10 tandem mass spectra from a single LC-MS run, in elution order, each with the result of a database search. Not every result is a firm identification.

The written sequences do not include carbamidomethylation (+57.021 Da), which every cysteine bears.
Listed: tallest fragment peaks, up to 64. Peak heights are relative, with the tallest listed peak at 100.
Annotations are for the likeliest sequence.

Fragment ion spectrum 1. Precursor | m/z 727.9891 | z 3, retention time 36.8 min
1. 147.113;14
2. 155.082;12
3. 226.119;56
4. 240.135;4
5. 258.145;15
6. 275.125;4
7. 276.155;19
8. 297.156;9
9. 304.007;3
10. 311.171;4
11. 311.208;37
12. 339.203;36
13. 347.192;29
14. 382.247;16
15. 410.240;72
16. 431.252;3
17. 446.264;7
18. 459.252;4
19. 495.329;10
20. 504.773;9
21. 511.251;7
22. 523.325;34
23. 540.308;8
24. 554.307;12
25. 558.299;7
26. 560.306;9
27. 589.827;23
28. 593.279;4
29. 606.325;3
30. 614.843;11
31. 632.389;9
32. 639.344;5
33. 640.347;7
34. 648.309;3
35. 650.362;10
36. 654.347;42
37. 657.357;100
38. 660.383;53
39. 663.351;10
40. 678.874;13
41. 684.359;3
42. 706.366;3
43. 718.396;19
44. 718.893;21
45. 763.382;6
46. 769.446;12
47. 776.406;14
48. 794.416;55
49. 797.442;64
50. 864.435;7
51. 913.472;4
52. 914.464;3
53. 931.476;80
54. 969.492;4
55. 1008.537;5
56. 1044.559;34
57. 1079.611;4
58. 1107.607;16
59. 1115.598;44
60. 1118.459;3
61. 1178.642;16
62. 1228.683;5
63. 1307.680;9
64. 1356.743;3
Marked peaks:
147.11	y1+ +K
276.16	y2+ +E
593.28	y5+ +TDT
706.37	y6+ +L
763.38	y7+ +G
864.44	y8+ +T
258.15	b5++
1118.46	b10+
Peptide call: DGIKTEDEDDAETGLTDTEK (prob. 90%)
Matched intensity: 6%

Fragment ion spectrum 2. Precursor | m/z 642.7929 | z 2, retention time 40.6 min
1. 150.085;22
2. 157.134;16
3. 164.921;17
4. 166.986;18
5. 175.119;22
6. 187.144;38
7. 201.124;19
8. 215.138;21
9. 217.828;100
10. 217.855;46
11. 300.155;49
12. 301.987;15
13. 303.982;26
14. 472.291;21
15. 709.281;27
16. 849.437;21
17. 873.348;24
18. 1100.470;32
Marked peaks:
175.12	y1+ +R
709.28	y5+
1100.47	y8+ +DLY
300.16	b3+ +IAD
157.13	a2+
Peptide call: IADLYEEEM[Oxidation]R (prob. 90%)
Matched intensity: 27%

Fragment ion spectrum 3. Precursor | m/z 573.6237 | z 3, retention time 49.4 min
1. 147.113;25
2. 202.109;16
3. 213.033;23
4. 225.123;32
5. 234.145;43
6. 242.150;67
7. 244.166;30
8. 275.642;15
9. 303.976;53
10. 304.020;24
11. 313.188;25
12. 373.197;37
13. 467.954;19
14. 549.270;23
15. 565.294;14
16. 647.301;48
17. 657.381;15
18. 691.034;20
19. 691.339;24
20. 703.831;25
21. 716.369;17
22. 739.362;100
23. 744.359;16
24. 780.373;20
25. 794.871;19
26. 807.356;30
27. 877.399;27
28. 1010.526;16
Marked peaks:
147.11	y1+ +K
234.15	y2+ +S
691.34	y6+
877.40	y8+ +AD
647.30	y12++
739.36	y14++ +AL
242.15	b2+ +LQ
313.19	b3+ +A
794.87	y15-NH3++
225.12	b2-NH3+
1010.53	b10-H2O+
Peptide call: LQALSSELADARDDSK (prob. 90%)
Matched intensity: 52%

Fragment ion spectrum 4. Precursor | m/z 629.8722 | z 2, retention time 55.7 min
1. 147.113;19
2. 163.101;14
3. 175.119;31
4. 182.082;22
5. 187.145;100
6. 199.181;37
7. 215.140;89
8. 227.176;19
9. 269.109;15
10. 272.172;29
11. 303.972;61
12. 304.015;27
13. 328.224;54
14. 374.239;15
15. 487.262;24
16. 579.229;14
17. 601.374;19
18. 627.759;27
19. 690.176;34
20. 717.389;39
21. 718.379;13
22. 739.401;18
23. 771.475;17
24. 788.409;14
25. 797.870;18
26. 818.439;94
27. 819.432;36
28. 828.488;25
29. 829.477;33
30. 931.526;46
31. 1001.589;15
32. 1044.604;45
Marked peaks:
147.11	y1+ +K
374.24	y4+ +GIG
717.39	y8+
818.44	y9+ +T
931.53	y10+ +I
1044.60	y11+ +I
215.14	b2+ +TI
328.22	b3+ +I
187.15	a2+
199.18	internal II-CO
227.18	internal II
Peptide call: TIIITGANTGIGK (prob. 99%)
Matched intensity: 52%

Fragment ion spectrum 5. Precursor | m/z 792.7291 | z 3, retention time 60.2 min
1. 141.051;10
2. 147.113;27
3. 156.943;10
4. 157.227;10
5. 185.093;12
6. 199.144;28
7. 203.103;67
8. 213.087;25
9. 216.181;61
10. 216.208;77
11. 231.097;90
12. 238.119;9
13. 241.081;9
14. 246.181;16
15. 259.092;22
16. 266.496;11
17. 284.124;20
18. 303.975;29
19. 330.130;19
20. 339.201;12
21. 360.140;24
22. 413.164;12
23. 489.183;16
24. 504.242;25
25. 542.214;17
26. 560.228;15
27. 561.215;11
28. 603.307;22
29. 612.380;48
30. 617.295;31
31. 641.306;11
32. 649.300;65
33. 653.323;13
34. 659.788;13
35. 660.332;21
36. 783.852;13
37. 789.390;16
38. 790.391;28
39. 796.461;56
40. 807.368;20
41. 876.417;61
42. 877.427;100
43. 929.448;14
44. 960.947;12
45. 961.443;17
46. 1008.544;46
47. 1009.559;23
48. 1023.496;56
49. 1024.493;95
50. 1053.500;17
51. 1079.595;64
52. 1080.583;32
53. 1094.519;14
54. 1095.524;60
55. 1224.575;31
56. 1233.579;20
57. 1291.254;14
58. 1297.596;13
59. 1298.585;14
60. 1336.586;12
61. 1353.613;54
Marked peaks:
147.11	y1+ +K
504.24	y4+ +NQD
603.31	y5+ +V
660.33	y6+ +G
807.37	y7+ +M[Oxidation]
1053.50	y9+ +FV
1297.60	y11+ +PM[Oxidation]
649.30	y11++
612.38	b6+
796.46	b8+ +PS
1008.54	b10+ +PD
1079.60	b11+ +A
653.32	b13-H2O++
284.12	internal PDA
Peptide call: RVVVSAPSPDAPM[Oxidation]FVM[Oxidation]GVNQDK (prob. 90%)
Matched intensity: 25%
Probably mixed in: TEEEAFSWNNEVK (2+), giving b2+ 231.10, y2+ 246.18, b3+ 360.14, b4+ 489.18, y6+ 789.39, y7+ 876.42, y8+ 1023.50

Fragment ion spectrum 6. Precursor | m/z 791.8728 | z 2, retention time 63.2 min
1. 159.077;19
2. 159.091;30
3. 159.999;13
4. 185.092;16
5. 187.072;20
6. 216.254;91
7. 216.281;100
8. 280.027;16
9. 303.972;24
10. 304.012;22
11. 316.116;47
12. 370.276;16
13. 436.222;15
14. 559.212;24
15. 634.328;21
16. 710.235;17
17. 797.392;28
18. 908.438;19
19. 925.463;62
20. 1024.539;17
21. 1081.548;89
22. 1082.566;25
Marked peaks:
797.39	y7+
925.46	y8+ +Q
1024.54	y9+ +V
1081.55	y10+ +G
634.33	y11++ +W
187.07	b2+ +AD
316.12	b3+ +E
559.21	b5+ +WG
908.44	y8-NH3+
159.08	a2+
159.09	immonium W
Peptide call: ADEWGVQYVETSAK (prob. 90%)
Matched intensity: 51%

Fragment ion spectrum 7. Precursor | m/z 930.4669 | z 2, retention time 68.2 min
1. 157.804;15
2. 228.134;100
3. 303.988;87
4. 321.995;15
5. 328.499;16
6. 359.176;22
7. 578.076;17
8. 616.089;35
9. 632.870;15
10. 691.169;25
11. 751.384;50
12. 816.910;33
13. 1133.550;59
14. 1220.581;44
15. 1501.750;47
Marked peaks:
1133.55	y10+
1220.58	y11+ +S
1501.75	y14+ +PAL
751.38	y14++
816.91	y15++ +M
228.13	b2+ +VQ
359.18	b3+ +M
Peptide call: VQMPALSPTM[Oxidation]EEGNIVK (prob. 90%)
Matched intensity: 61%

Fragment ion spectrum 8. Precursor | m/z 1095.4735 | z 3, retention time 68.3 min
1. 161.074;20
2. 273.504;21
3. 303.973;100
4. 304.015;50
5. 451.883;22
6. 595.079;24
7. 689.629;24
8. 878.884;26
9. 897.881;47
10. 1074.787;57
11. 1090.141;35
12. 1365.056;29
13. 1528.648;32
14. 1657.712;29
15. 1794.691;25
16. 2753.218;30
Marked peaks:
1528.65	y14+
1657.71	y15+ +E
897.88	y16++ +H
878.88	b14++
Peptide call: MTVAHM[Oxidation]WFDNQIHEADTTENQSGTSFDR (prob. 30%); else M[Oxidation]TVAHMWFDNQIHEADTTENQSGTSFDR (prob. 25%)

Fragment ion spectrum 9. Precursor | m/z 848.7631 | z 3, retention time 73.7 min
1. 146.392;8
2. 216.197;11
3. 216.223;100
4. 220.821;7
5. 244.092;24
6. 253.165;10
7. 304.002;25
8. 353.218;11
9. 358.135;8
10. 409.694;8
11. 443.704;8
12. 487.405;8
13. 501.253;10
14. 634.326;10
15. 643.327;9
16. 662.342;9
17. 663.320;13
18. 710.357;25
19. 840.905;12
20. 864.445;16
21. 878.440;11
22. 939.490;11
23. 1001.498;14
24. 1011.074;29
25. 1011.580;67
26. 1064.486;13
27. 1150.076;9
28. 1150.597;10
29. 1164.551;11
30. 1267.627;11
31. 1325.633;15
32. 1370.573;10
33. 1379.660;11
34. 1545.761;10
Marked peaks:
864.45	y8+
1001.50	y9+ +H
501.25	y9++
1164.55	y10+ +Y
939.49	b8+
1267.63	b12+
634.33	b12++
840.91	b15++ +LYH
1150.08	b21++
643.33	y6-NH3+
253.17	b2-NH3+
Peptide call: IRPTVQEDGGDVLYHGFEDGIVK (prob. 90%)
Matched intensity: 22%

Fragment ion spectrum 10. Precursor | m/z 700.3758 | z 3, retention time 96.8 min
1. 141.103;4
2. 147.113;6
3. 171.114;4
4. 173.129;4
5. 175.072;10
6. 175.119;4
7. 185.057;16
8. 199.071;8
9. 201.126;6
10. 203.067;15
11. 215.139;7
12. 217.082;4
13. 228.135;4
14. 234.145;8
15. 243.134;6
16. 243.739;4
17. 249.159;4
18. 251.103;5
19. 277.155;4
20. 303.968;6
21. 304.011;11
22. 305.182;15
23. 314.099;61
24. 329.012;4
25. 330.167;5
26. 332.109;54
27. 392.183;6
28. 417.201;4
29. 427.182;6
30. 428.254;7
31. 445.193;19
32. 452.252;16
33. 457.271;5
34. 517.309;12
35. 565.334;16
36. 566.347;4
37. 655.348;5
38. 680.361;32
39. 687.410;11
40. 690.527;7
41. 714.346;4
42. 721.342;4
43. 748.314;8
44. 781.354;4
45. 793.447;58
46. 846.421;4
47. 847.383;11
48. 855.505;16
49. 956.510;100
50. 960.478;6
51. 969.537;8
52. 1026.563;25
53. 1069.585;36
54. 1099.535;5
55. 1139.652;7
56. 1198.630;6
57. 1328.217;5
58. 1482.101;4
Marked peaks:
175.12	y1+ +R
517.31	y5+
687.41	y7+ +GL
855.51	y9+ +PA
428.25	y9++
969.54	y11+ +GG
1026.56	y12+ +G
1139.65	y13+ +I
748.31	b7+
847.38	b8+ +V
960.48	b9+ +I
Peptide call: FADEADVVIIGGGPAGLSAAIR (prob. 90%)
Matched intensity: 16%
Probably mixed in: DSELYLDLFASK (2+), giving y1+ 147.11, b2+ 203.07, y2+ 234.15, y3+ 305.18, b3+ 332.11, b4+ 445.19, y4+ 452.25, y5+ 565.33, y6+ 680.36, b6+ 721.34, y7+ 793.45, y8+ 956.51, y9+ 1069.59, y10+ 1198.63

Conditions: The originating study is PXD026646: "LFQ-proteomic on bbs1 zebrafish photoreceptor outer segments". Sampled organism(s): Danio rerio. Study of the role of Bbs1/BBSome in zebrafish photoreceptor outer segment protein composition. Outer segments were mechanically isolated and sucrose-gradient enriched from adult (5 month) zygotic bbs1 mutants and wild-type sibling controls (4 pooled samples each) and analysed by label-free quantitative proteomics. Conditions of this sample: material: photoreceptor outer segments (retina); genotype: bbs1 knockout; time: adult, 5 months; extract: sucrose gradient enriched outer segments. enzyme=trypsin. Data were collected with HCD fragmentation on Q Exactive HF.